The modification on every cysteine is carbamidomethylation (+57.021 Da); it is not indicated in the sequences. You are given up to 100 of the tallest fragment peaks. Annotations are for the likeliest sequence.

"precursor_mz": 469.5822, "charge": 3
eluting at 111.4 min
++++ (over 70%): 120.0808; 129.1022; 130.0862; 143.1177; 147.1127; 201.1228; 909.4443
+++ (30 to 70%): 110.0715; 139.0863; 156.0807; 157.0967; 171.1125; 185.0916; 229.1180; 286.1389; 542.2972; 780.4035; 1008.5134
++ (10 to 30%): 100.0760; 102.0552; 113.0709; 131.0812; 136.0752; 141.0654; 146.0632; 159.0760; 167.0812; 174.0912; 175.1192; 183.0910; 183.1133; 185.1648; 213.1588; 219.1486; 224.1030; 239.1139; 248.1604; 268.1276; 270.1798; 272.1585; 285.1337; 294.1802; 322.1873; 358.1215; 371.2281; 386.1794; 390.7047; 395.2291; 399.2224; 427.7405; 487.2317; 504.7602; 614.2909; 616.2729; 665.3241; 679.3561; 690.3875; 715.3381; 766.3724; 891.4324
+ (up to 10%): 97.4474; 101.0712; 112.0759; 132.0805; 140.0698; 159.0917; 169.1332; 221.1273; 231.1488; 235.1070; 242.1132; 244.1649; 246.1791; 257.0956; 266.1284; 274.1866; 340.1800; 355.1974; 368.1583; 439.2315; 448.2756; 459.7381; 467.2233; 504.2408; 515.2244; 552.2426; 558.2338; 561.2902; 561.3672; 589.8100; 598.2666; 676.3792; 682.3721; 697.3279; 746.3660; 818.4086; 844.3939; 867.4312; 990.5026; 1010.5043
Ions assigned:
147.1127  y1
294.1802  y2
395.2291  y3
542.2972  y4
679.3561  y5
340.1800  y5(2+)
780.4035  y6
390.7047  y6(2+)
909.4443  y7
1008.5134  y8
504.7602  y8(2+)
589.8100  y10(2+)
229.1180  b2
286.1389  b3
399.2224  b4
129.1022  y1-H2O
130.0862  y1-NH3
891.4324  y7-H2O
990.5026  y8-H2O
268.1276  b3-H2O
100.0760  a1
201.1228  a2
371.2281  a4
131.0812  internal TG-CO
141.0654  internal TG-H2O
143.1177  internal GI-CO
159.0760  internal TG
171.1125  internal GI
185.1648  internal IV-CO
213.1588  internal IV
239.1139  internal TH
270.1798  internal GIV
272.1585  internal TGI
285.1337  internal HF
368.1583  internal ETH
386.1794  internal THF
467.2233  internal VETH
487.2317  internal THFT
515.2244  internal ETHF
102.0552  immonium E
110.0715  immonium H
120.0808  immonium F
Proposed peptide: [Delta:H(2)C(2)]-TTGIVETHFTFK, 75%; or something else, 25%
Precursor neutral mass: 1405.725 Da

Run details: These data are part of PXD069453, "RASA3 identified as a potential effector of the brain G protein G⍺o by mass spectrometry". This one is from Mus musculus. Sample conditions: material: whole brain lysate immunoprecipitate; treatment: anti-Gαo IP, GDP; dose: 100 µM nucleotide; extract: gel plug in-gel tryptic digest. enzyme=trypsin. Run on Q Exactive Plus, fragmented with HCD.